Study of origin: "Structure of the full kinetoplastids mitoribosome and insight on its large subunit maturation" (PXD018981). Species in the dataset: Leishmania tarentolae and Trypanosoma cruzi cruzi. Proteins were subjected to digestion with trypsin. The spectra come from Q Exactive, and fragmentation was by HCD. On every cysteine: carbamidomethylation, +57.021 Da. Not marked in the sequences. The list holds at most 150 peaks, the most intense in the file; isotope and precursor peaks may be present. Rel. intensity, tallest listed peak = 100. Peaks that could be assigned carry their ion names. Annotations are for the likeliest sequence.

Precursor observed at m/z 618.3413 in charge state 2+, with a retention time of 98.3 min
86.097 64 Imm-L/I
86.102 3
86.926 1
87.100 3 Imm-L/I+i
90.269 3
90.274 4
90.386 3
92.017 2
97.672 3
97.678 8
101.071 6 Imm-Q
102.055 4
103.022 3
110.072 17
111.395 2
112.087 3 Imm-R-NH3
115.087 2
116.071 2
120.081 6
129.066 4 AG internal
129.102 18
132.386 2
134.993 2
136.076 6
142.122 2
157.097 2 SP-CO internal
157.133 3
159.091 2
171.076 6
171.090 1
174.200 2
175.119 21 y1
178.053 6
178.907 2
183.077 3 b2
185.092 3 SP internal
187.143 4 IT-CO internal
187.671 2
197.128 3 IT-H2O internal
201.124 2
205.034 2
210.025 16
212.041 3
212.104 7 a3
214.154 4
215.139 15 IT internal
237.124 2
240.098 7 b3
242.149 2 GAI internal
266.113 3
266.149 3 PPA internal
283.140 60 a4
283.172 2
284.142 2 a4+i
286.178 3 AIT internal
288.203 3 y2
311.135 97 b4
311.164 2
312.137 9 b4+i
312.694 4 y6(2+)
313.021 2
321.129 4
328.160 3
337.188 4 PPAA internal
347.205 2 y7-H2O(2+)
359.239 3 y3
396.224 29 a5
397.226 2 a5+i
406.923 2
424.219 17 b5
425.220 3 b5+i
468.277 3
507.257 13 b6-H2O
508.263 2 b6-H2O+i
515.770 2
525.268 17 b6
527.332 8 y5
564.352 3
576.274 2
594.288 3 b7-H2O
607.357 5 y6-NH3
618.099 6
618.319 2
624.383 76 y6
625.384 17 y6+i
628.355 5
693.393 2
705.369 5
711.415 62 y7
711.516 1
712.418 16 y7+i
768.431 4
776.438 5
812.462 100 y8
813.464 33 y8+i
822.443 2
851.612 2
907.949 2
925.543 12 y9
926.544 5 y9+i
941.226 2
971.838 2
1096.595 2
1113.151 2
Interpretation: [Gln->pyro-Glu]-QAGAITSPPAALR
Confidence: 0.99
Lower-ranked matches: -
Mods: cyclisation to pyroglutamate on the N-terminus
Precursor mass error: +0.9 ppm
From protein: Trichohyalin (LtaPh_2210000, A0A640KG94)
Protein positions: 637-649
Protein's organism: Leishmania tarentolae